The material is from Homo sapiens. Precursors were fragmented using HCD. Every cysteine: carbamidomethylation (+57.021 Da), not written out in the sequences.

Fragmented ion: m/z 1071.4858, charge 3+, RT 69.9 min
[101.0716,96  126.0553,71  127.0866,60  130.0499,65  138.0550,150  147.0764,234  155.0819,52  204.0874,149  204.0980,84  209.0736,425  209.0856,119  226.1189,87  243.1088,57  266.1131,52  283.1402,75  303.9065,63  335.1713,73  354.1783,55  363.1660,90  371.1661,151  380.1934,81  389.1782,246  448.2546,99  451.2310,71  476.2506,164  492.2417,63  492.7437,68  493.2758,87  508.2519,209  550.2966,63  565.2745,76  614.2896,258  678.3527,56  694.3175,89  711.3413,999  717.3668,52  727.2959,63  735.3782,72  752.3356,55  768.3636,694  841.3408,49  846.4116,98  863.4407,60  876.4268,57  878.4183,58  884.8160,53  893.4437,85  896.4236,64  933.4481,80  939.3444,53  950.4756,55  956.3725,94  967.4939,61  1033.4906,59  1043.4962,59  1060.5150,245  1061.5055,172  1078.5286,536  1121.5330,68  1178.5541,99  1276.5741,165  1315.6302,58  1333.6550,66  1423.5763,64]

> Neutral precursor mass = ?
3211.436 Da, i.e. (m/z − 1.00728) × 3.

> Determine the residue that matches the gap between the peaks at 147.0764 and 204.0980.
That is a gap of 57.0216, so it matches glycine (G) (residue mass 57.0215).

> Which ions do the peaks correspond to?
147.0764 [y(1)+] | 204.0980 [y(2)+] | 389.1782 [y(4)+] | 614.2896 [y(6)+] | 711.3413 [y(7)+] | 768.3636 [y(8)+] | 896.4236 [y(9)+] | 1121.5330 [y(11)+] | 1178.5541 [y(12)+] | 283.1402 [b(3)+] | 380.1934 [b(4)+] | 493.2758 [b(5)+] | 550.2966 [b(6)+] | 735.3782 [b(8)+] | 863.4407 [b(9)+] | 950.4756 [b(10)+] | 1078.5286 [b(11)+] | 1333.6550 [b(14)+] | 130.0499 [y(1)-NH3+] | 243.1088 [y(3)-H2O+] | 371.1661 [y(4)-H2O+] | 694.3175 [y(7)-NH3+] | 266.1131 [b(3)-NH3+] | 363.1660 [b(4)-NH3+] | 476.2506 [b(5)-NH3+] | 717.3668 [b(8)-H2O+] | 846.4116 [b(9)-NH3+] | 933.4481 [b(10)-NH3+] | 1060.5150 [b(11)-H2O+] | 1061.5055 [b(11)-NH3+] | 1315.6302 [b(14)-H2O+] | 101.0716 [a(1)+] | 127.0866 [int GP-CO] | 155.0819 [int GP] | 226.1189 [int QP] | 354.1783 [int PQQ] | 451.2310 [int PPQQ] | 508.2519 [int PQQGP] | 565.2745 [int PPQQGG]

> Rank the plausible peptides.
QGPPLGGQQSQPSAGDGNQDDGPQQGPPQQGGQ
Confidence: 0.99